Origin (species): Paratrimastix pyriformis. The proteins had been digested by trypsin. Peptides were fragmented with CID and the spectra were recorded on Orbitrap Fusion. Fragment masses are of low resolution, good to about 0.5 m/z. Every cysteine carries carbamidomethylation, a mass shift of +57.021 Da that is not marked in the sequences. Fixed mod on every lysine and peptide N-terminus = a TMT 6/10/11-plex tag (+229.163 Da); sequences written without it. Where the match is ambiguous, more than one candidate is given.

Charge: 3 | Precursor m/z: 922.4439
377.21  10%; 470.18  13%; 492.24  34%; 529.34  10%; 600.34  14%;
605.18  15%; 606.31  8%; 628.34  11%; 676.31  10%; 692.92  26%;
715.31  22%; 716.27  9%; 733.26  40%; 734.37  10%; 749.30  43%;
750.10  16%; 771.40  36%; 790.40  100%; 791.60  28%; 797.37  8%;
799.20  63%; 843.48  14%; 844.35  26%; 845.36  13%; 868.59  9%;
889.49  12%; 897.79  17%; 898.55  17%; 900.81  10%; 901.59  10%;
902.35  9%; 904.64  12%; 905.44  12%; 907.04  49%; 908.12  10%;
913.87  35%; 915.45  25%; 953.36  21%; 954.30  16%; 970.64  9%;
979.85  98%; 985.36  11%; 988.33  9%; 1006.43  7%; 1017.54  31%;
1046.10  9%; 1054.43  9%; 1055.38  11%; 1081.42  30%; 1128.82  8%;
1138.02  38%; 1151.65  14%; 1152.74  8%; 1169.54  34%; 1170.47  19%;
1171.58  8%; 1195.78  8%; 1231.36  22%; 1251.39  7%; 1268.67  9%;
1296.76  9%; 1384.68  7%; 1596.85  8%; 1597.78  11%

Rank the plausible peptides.
DAIADEAPNEELVDTYGGALDAMR
Confidence: very strong, 99%

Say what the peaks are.
377.21: y_3
492.24: y_4
605.18: y_5
676.31: y_6
733.26: y_7
790.40: y_8
953.36: y_9
1054.43: y_10
1169.54: y_11
1268.67: y_12
529.34: b_3
600.34: b_4
715.31: b_5
844.35: b_6
915.45: b_7
1384.68: b_11
692.92: b_11 2+
749.30: b_12 2+
1596.85: b_13
799.20: b_13 2+
907.04: b_15 2+
988.33: b_16 2+
1081.42: b_19 2+
1138.02: b_20 2+
1251.39: y_12-NH3
868.59: y_16-H2O 2+
734.37: y_7 isotope
845.36: b_6 isotope
954.30: y_9 isotope
1170.47: y_11 isotope

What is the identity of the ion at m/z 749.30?
The ion observed at m/z 749.30 is b_12 2+. It represents the first 12 residues (DAIADEAPNEEL), charge 2+.